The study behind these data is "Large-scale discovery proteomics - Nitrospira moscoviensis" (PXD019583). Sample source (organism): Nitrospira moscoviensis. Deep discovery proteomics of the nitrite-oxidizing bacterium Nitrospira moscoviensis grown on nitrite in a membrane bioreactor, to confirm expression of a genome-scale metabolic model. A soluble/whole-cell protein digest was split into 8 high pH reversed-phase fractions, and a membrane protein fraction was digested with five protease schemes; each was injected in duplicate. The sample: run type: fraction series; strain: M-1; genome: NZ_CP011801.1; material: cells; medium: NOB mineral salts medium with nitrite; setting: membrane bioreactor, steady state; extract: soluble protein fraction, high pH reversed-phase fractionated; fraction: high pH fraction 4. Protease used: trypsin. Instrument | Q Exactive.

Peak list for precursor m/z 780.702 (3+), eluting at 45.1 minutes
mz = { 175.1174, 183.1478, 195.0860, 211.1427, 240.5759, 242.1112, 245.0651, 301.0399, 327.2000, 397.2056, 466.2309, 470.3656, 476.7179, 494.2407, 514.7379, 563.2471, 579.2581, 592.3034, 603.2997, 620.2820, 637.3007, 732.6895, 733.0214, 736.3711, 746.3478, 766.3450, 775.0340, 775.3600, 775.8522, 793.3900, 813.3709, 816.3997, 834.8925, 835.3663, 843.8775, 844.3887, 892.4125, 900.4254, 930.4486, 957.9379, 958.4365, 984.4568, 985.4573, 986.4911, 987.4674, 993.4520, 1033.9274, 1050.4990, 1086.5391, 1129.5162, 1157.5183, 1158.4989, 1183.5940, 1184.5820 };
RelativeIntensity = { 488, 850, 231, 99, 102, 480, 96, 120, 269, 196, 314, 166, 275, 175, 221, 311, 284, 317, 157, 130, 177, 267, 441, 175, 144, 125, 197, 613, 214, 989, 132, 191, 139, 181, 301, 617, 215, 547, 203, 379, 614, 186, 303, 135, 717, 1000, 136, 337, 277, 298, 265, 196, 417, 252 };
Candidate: SGPIADIHTNEPVGHGVNNSFR with a sodium ion in place of a proton (+21.982 Da); the site is not settled (90%)
Organism: Nitrospira moscoviensis
Neutral mass: 2339.084 Da
Ion assignments:
993.4520,y18(2+)
793.3900,y7
183.1478,int. PI-CO
987.4674,y9
958.4365,y17(2+) 13C
775.3600,y14(2+)
900.4254,y16(2+)
175.1174,y1
242.1112,b3
733.0214,y20(3+) 13C
1183.5940,y11
957.9379,y17(2+)
592.3034,y11(2+)
843.8775,y15(2+)
1129.5162,a11
579.2581,b11(2+)
1086.5391,y10
732.6895,y20(3+)
1157.5183,b11
195.0860,int. GH
930.4486,y8
775.0340,precursor-NH3(3+)
397.2056,y7(2+)
984.4568,y18-H2O(2+)
835.3663,y15-NH3(2+)
637.3007,y5
736.3711,y6
494.2407,y9(2+)
834.8925,y15-H2O(2+)
620.2820,y5-NH3
766.3450,y14-H2O(2+)
211.1427,int. PI